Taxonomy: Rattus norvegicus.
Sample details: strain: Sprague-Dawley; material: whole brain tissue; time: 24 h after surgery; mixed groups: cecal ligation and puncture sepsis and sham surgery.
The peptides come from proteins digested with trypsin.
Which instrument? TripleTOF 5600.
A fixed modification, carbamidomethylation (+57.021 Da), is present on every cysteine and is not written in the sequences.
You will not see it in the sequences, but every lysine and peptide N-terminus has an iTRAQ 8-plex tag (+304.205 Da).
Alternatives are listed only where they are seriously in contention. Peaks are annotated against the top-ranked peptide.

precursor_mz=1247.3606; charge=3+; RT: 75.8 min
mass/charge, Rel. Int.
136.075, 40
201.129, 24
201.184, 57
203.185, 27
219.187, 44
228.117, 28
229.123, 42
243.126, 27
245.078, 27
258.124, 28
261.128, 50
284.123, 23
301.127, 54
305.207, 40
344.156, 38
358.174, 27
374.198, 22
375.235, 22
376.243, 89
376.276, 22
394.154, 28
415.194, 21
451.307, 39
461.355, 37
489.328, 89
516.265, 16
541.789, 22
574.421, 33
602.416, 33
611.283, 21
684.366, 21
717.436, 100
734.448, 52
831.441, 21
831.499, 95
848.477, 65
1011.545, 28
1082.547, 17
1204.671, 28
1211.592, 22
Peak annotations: 451.307: y1 +K, 734.448: y4 +PGE, 831.499: y5 +P, 1204.671: y8 +PYI, 684.366: y9^2+ +Y, 376.243: b1 +A, 489.328: b2 +L, 602.416: b3 +I, 717.436: b4 +D, 848.477: b5 +M, 1011.545: b6 +Y, 1211.592: b8 +AE, 574.421: a3, 284.123: internal-PGE, 301.127: internal-HY, 136.075: imm(Y), 305.207: cleaved tag
Peptide candidates:
- ALIDMYAEGVADLDEIVLHYPYIPPGEK | 0.90
Molecular formula: C159[13C]14H267N37[15N]2O50S; Monoisotopic mass: 3738.9680 Da; Share of listed intensity explained: 56%; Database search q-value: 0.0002; From protein: Glutathione S-transferase alpha-3 (Gsta3, P04904); Location: 90-117; Taxon: Rattus norvegicus; Order taken from the database: A7-E8, G9-H19, P21-I23, P25-E27